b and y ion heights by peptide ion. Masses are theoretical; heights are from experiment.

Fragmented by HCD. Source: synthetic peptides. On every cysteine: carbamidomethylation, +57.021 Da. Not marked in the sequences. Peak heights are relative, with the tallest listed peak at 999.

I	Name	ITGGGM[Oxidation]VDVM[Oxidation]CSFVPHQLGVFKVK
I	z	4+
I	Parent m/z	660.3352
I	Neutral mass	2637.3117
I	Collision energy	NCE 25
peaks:
215.139,218 [b2]
533.239,91 [b6]
549.301,91 [y14+++]
576.848,418 [y10++]
598.313,309 [y15+++]
626.382,145 [y11++]
631.336,236 [y16+++]
632.307,109 [b7]
669.678,36 [y17+++]
677.434,36 [y6]
699.916,327 [y12++]
702.701,36 [y18+++]
743.432,418 [y13++]
747.334,309 [b8]
789.727,18 [y21+++]
790.519,18 [y7]
808.734,454 [y22+++]
823.448,999 [y14++]
842.417,363 [y23+++]
846.403,272 [b9]
896.966,527 [y15++]
946.500,182 [y16++]
993.438,54 [b10]
1004.013,164 [y17++]
1053.547,54 [y18++]
1152.689,127 [y10]

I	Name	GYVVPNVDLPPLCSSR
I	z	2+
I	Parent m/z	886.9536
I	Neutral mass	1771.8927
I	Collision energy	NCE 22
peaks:
221.092,50 [b2]
320.160,490 [b3]
349.183,10 [y3]
419.229,240 [b4]
509.214,20 [y4]
516.282,20 [b5]
630.325,40 [b6]
677.843,999 [y12++]
719.350,20 [y6]
727.377,200 [y13++]
729.393,60 [b7]
776.911,20 [y14++]
816.403,360 [y7]
844.420,20 [b8]
858.443,20 [y15++]
929.487,60 [y8]
957.504,120 [b9]
1044.514,120 [y9]
1143.583,30 [y10]
1257.626,20 [y11]
1264.694,10 [b12]
1354.678,659 [y12]
1453.747,20 [y13]

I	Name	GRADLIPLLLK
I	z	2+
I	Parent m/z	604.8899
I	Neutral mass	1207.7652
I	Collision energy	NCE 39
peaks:
147.113,370 [y1]
214.130,30 [b2]
260.197,280 [y2]
313.685,50 [b6++]
362.211,280 [b7++]
373.281,90 [y3]
400.194,250 [b4]
418.753,20 [b8++]
486.365,20 [y4]
513.278,360 [b5]
583.418,110 [y5]
626.362,999 [b6]
723.415,70 [b7]
836.499,919 [b8]
949.583,500 [b9]
1062.667,70 [b10]

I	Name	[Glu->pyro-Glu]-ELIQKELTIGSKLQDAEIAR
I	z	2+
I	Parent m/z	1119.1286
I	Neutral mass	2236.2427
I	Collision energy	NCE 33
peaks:
175.119,150 [y1]
225.123,20 [b2]
246.156,80 [y2]
338.207,260 [b3]
359.240,150 [y3]
466.266,140 [b4]
488.283,60 [y4]
559.320,549 [y5]
594.361,40 [b5]
674.347,120 [y6]
723.404,480 [b6]
757.930,30 [y14++]
802.405,150 [y7]
822.452,80 [y15++]
836.488,200 [b7]
886.499,200 [y16++]
915.489,220 [y8]
937.535,50 [b8]
950.529,130 [y17++]
1007.071,50 [y18++]
1043.584,120 [y9]
1050.619,40 [b9]
1130.616,190 [y10]
1187.638,999 [y11]
1300.722,430 [y12]
1322.768,30 [b12]
1401.770,609 [y13]
1435.852,20 [b13]
1514.854,460 [y14]
1563.911,30 [b14]
1643.896,370 [y15]
1678.937,60 [b15]
1771.991,90 [y16]

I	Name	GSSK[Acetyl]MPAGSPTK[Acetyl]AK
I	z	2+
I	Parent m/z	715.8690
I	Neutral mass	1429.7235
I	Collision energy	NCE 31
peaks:
147.113,10 [y1]
218.150,10 [y2]
388.255,20 [y3]
402.198,60 [b4]
449.753,40 [y9++]
533.239,40 [b5]
586.356,130 [y5]
673.388,30 [y6]
730.409,90 [y7]
801.446,50 [y8]
898.499,999 [y9]
1029.540,150 [y10]

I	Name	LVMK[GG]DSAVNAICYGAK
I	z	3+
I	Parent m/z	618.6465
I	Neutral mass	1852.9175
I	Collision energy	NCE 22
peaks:
147.113,80 [y1]
213.160,290 [b2]
344.200,40 [b3]
356.178,40 [y6++]
438.235,30 [y4]
448.718,100 [y8++]
479.755,70 [b8++]
498.253,60 [y9++]
536.776,120 [b9++]
572.295,90 [b10++]
586.338,160 [b4]
598.265,200 [y5]
701.365,40 [b5]
711.349,290 [y6]
755.870,150 [y13++]
782.387,180 [y7]
821.390,999 [y14++]
859.434,160 [b7]
870.924,90 [y15++]
896.429,390 [y8]
958.503,90 [b8]
995.498,60 [y9]
1072.546,450 [b9]
1143.583,40 [b10]
1268.594,30 [y12]

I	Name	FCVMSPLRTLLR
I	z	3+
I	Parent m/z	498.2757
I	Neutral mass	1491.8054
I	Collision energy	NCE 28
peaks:
175.119,20 [y1]
308.106,160 [b2]
407.175,30 [b3]
434.790,30 [y7++]
478.306,70 [y8++]
543.826,380 [y9++]
593.360,999 [y10++]
673.376,370 [y11++]

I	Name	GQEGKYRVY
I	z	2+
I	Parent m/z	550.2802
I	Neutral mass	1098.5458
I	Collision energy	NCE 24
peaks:
182.081,70 [y1]
186.087,649 [b2]
281.150,70 [y2]
315.130,330 [b3]
372.151,50 [b4]
393.219,110 [y6++]
410.209,210 [b7++]
437.251,190 [y3]
457.740,619 [y7++]
459.743,999 [b8++]
500.246,130 [b5]
521.769,90 [y8++]
600.314,619 [y4]
663.310,90 [b6]
728.409,120 [y5]
785.430,909 [y6]
819.411,70 [b7]
914.473,809 [y7]

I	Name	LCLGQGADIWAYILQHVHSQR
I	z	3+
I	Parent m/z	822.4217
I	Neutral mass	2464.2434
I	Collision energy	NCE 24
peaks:
175.119,50 [y1]
274.122,659 [b2]
387.206,130 [b3]
390.210,30 [y3]
444.228,40 [b4]
527.268,60 [y4]
572.286,60 [b5]
676.365,30 [y11++]
700.345,20 [b7]
763.396,30 [y6]
769.405,80 [y12++]
815.372,20 [b8]
825.947,50 [y13++]
883.460,120 [y14++]
891.454,30 [y7]
918.979,80 [y15++]
947.490,559 [y16++]
1004.538,60 [y8]
1011.519,160 [y17++]
1040.030,999 [y18++]
1096.572,919 [y19++]
1176.587,40 [y20++]
1280.686,30 [y10]
1537.802,20 [y12]

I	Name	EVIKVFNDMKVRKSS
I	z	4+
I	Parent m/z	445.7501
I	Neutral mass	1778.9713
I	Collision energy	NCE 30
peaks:
106.050,110 [y1]
193.082,60 [y2]
229.118,50 [b2]
279.165,90 [y7+++]
288.677,30 [y5++]
317.508,30 [y8+++]
321.177,40 [y3]
352.724,180 [y6++]
404.545,70 [y10+++]
418.245,709 [y7++]
437.568,40 [y11+++]
475.758,460 [y8++]
477.278,150 [y4]
480.266,649 [y12+++]
517.961,390 [y13+++]
532.779,869 [y9++]
550.984,30 [y14+++]
558.984,110 [b14+++]
576.346,260 [y5]
606.314,799 [y10++]
655.848,999 [y11++]
704.441,170 [y6]
719.895,300 [y12++]
835.482,70 [y7]
950.509,40 [y8]
1064.552,30 [y9]

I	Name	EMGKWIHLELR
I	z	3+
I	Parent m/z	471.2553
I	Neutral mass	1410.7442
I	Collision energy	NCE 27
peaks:
175.119,100 [y1]
261.090,60 [b2]
265.668,30 [y4++]
288.203,340 [y2]
334.198,460 [y5++]
390.740,90 [y6++]
417.246,350 [y3]
441.718,40 [b7++]
446.207,10 [b4]
483.780,400 [y7++]
498.260,10 [b8++]
530.330,819 [y4]
547.827,90 [y8++]
576.338,999 [y9++]
619.324,20 [b10++]
632.286,20 [b5]
641.858,160 [y10++]
667.389,430 [y5]
745.370,20 [b6]
780.473,120 [y6]
966.552,90 [y7]